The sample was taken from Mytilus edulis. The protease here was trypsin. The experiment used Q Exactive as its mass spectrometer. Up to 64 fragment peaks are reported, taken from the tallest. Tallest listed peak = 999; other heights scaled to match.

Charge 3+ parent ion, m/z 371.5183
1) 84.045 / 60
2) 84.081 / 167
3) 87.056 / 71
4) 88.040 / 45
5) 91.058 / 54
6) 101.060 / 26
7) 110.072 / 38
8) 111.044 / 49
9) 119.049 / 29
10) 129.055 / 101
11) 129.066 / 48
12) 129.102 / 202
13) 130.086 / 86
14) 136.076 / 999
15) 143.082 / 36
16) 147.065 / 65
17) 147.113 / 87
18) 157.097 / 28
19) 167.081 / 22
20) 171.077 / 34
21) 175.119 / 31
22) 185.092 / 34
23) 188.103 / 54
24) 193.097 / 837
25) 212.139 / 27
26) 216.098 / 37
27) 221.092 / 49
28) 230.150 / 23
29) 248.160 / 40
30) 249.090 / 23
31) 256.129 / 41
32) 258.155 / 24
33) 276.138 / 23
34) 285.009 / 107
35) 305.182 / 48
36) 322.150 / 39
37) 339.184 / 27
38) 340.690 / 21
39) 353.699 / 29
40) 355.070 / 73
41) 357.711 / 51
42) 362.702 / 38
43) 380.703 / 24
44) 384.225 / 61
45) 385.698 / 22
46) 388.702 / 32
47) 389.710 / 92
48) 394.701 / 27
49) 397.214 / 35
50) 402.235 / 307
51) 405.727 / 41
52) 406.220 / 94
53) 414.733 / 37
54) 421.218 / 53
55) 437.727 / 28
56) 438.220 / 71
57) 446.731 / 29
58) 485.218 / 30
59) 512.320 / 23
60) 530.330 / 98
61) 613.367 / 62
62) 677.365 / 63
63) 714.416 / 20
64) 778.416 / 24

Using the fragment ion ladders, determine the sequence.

The neutral mass of the precursor (m/z 371.5183, 3+) is 1111.533 Da.

y series | from C-terminus | start H2O + H+ (19.018):
y1 147.113: +128.095 = K
y2 248.160: +101.047 = T
y3 305.182: +57.022 = G
y4 402.235: +97.053 = P
y5 530.330: +128.095 = K
y6 677.365: +147.035 = M(+15.99)
y7 778.416: +101.051 = T
Delta (MH+ - last y): 334.12 = a gap, not read here

So far the sequence reads (334.12 Da)TM(+15.99)KPGTK, with masses in place of the unread parts.

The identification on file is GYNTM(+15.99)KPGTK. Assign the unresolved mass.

334.12 = GYN (calculated 334.128)
The peptide's calculated mass is 1111.533 Da.

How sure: confident
Marked peaks: 136.076 immonium Y; 193.097 a2; 402.235 y4; 129.102 y1-H2O; 84.081 immonium K-NH3; 530.330 y5; 389.710 y7++; 147.113 y1; 130.086 y1-NH3; 438.220 y8-NH3++; 87.056 immonium N; 677.365 y6; 613.367 y6-CH4SO; 384.225 y4-H2O; 188.103 NT-CO internal; 357.711 y7-CH4SO++; 221.092 b2; 305.182 y3; 256.129 PGT internal; 248.160 y2; 216.098 NT internal; 414.733 y8-CH4SO++; 446.731 y8++; 437.727 y8-H2O++; 339.184 y6++; 380.703 y7-H2O++; 778.416 y7; 230.150 y2-H2O; 249.090 TM(+15.99) internal; 512.320 y5-H2O; 276.138 M(+15.99)K internal; 714.416 y7-CH4SO